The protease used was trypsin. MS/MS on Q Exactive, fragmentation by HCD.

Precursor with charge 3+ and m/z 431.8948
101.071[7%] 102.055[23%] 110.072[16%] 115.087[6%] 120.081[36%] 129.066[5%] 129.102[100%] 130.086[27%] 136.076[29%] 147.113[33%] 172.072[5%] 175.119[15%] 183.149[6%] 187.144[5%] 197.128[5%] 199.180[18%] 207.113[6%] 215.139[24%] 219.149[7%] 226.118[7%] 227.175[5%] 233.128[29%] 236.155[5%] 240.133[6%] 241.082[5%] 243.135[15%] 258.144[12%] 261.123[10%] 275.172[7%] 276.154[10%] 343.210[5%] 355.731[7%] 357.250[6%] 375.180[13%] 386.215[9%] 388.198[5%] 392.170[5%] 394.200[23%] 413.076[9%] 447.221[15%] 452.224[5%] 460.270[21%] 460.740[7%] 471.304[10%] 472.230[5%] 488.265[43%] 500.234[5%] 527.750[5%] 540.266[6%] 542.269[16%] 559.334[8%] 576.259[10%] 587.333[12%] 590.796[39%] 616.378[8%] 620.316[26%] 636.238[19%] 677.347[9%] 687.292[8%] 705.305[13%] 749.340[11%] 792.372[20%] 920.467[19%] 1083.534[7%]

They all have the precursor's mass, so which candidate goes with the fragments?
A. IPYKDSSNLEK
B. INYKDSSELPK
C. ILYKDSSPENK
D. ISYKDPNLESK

Final answer: A, IPYKDSSNLEK.

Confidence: 0.99
Peak annotations:
y1-H2O	129.102
y10(2+)	590.796
y1	147.113
imm(Y)	136.076
y1-NH3	130.086
imm(E)	102.055
y10(3+)	394.200
y7	792.372
y8	920.467
y9(2+)	542.269
y2-H2O	258.144
y2	276.154
y6	677.347
y8(2+)	460.740
y9	1083.534
a2	183.149
y8-NH3(2+)	452.224